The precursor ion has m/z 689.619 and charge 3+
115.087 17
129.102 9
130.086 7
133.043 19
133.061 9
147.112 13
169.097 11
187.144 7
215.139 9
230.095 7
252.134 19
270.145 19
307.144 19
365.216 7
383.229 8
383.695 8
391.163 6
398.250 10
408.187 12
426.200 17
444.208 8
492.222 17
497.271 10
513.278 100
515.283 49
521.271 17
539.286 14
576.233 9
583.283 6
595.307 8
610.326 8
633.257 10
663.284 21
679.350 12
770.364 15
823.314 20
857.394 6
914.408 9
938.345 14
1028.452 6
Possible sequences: {"RQLDPC[Carbamidomethyl]SGNTDC[Carbamidomethyl]GNGQC[Carbamidomethyl]K": "99%"}
Modified residues: carbamidomethylation on C6, carbamidomethylation on C12 and carbamidomethylation on C17 | Share of listed intensity explained: 49% | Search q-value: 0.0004 | Protein match: EGF-like domain-containing protein (LOC106606371, A0A1S3S0Q1) | Location: 444-461 | Taxon: Salmo salar | Residues the ladder does not order: R1-L3, G13-N14, G15-Q16
Fragment assignments:
y1 147.112
y2 307.144
y4 492.222
y6 663.284
y7 823.314
y8 938.345
b3 398.250
b4 513.278
b5 610.326
b6 770.364
b7 857.394
b8 914.408
b9 1028.452
y1-H2O 129.102
y1-NH3 130.086
Imm-C(cam) 133.043

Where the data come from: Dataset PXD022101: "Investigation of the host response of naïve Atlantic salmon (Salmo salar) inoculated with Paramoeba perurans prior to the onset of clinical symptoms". Organism(s): Salmo salar. The sample: material: blood serum. Proteolysis: trypsin. Acquisition: HCD on Q Exactive.